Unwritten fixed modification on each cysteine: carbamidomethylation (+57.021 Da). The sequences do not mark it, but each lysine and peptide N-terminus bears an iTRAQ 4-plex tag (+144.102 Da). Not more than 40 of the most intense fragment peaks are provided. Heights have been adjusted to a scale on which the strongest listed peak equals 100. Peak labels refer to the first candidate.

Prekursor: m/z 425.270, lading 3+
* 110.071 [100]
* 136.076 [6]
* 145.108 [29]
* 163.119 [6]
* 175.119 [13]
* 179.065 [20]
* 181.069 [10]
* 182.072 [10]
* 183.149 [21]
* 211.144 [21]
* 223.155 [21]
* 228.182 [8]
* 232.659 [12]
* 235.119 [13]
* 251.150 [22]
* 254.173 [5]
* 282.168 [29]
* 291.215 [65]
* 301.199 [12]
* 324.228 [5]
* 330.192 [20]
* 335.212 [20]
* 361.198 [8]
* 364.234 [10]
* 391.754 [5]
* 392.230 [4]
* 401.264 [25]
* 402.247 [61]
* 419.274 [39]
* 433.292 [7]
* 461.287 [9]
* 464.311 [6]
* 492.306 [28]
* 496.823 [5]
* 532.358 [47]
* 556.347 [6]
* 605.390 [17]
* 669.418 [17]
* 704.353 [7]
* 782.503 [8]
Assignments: y1 291.215 | y2 419.274 | y3 532.358 | y4 669.418 | y4^2 335.212 | y5 782.503 | y5^2 391.754 | y7^2 496.823 | b1 282.168 | b3 492.306 | b4 605.390 | y2-H2O 401.264 | y2-NH3 402.247 | a1 254.173 | a3 464.311 | internal PL-CO 183.149 | internal PL 211.144 | internal LH-CO 223.155 | internal LH 251.150 | internal PLL 324.228 | internal LLH 364.234 | internal PLLH 461.287 | imm. H 110.071 | tag ion 145.108
Proposed sequence: HPLLHIQK
P(correct): 0.99
PTMs: only the fixed ones
Chemical formula: C54[13C]6H100N16[15N]2O12
Monoisotopic mass: 1272.7910 Da
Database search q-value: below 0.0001
Protein's organism: Mus musculus
Precursor neutral mass: 1272.788 Da
Residues whose order the peaks leave open: P2-L3

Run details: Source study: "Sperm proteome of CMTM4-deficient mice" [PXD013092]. Derived from Mus musculus. The sample: material: sperm; itraq mix: Cmtm4 knockout and wild type. Digestion: trypsin. Acquisition instrument: Q Exactive.